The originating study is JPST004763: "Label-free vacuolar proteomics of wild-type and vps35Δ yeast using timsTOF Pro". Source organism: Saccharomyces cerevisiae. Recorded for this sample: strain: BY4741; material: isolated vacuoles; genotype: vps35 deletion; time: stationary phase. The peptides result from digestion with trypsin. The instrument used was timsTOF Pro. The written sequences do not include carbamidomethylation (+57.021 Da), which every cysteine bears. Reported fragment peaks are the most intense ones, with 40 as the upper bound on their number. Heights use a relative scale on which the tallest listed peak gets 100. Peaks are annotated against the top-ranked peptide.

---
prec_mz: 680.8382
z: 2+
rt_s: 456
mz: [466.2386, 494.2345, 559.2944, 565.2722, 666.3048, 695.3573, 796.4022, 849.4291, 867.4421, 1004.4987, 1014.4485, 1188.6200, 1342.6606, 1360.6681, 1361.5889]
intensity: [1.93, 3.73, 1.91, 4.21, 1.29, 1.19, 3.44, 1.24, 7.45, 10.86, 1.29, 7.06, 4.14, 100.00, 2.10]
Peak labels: y(7) = 695.3573, y(8) = 796.4022, y(9) = 867.4421, y(10) = 1004.4987, y(11)++ = 559.2944, y(12) = 1188.6200, b(5) = 494.2345, b(6) = 565.2722, b(11) = 1014.4485, y(9)-H2O = 849.4291, a(5) = 466.2386, precursor = 1360.6681
Candidates:
1) GDAIHATSSSSISK (confidence 99%)
Chemical formula: C55H93N17O23
Bonds covered: 7 of 13
Species: Saccharomyces cerevisiae
Measured neutral mass: 1359.662 Da